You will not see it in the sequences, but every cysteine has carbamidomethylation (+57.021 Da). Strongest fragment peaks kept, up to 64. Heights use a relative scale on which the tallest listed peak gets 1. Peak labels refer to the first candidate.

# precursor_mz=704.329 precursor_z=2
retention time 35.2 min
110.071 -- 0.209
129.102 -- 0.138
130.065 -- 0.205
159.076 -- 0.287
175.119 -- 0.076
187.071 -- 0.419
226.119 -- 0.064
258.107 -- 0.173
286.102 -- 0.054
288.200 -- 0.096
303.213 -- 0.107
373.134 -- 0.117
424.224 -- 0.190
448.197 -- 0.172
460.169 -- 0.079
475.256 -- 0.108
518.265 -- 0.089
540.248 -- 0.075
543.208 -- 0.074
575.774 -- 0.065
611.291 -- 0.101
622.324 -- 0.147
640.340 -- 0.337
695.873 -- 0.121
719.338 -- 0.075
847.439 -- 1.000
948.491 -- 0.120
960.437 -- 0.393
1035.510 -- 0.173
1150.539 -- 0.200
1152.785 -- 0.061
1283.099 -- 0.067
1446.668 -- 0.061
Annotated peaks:
- y7, 847.439
- b2, 187.071
- a2, 159.076
- y10, 1150.539
- y7++, 424.224
- y9, 1035.510
- b3, 258.107
- y5, 622.324
- y1-H2O, 129.102
- y8, 948.491
- b4, 373.134
- y4, 475.256
- y2, 303.213
- y11++, 611.291
- y9++, 518.265
- b5, 460.169
- b6-H2O, 543.208
- y10++, 575.774
- PQ internal, 226.119
Best match: DAADSTPQFGDRK - 0.99
Mods: none
Calculated monoisotopic mass: 1406.6426 Da
Share of listed intensity explained: 65%
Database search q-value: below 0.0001
Neutral mass: 1406.643 Da

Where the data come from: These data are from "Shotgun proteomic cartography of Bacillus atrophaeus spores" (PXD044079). In terms of species, the sample is from Bacillus atrophaeus ATCC 9372. Sample conditions: strain: ATCC 9372; material: spores; extract: SDS-PAGE single band, trypsin digest. Digestion protease: trypsin. Recorded on Q Exactive HF.